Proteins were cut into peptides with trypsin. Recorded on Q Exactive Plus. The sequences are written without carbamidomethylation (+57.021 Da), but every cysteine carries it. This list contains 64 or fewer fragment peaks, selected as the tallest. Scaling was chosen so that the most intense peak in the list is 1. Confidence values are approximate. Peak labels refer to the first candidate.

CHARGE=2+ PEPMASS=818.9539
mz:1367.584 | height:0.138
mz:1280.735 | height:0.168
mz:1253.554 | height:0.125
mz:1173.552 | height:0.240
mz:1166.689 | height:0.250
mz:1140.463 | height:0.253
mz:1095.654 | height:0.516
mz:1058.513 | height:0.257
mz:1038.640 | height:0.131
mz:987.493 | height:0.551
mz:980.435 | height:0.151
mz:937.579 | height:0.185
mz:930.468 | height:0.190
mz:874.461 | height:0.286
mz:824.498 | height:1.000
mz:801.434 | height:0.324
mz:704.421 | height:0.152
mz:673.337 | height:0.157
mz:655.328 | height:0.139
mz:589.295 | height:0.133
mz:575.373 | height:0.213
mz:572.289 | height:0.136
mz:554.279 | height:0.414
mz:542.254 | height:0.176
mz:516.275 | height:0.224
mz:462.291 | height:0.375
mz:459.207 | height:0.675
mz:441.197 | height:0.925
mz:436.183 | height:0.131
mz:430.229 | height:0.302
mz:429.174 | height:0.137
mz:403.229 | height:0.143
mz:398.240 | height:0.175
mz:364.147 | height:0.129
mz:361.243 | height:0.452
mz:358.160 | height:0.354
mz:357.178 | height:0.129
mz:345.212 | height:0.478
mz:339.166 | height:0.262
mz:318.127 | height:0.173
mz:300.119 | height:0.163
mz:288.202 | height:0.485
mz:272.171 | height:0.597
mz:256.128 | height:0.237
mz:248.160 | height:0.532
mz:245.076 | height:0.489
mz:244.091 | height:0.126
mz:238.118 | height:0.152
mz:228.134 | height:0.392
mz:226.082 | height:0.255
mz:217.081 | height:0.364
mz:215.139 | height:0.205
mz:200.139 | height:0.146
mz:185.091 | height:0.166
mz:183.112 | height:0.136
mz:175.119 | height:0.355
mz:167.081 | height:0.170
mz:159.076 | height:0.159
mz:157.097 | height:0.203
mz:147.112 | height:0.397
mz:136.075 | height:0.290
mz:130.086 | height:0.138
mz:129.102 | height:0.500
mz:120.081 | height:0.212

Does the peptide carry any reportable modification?
No modifications to list.

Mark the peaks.
y1 +R: 175.119
y2 +P: 272.171
y8: 824.498
y9 +I: 937.579
y10 +T: 1038.640
y11 +G: 1095.654
y12 +A: 1166.689
y13 +N: 1280.735
b2 +PS: 185.091
b3 +A: 256.128
b4 +T: 357.178
b6 +NA: 542.254
b2-18: 167.081
b3-18: 238.118
b4-18: 339.166
a2: 157.097
a3: 228.134

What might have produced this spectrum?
{"PSATNAGTIPASVVVPR": "99%"}

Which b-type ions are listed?
b2, b3, b4 and b6.

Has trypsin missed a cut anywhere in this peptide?
None present.

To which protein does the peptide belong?
MI domain-containing protein (PHATRDRAFT_47943, B7G5G1), residues 161 to 177.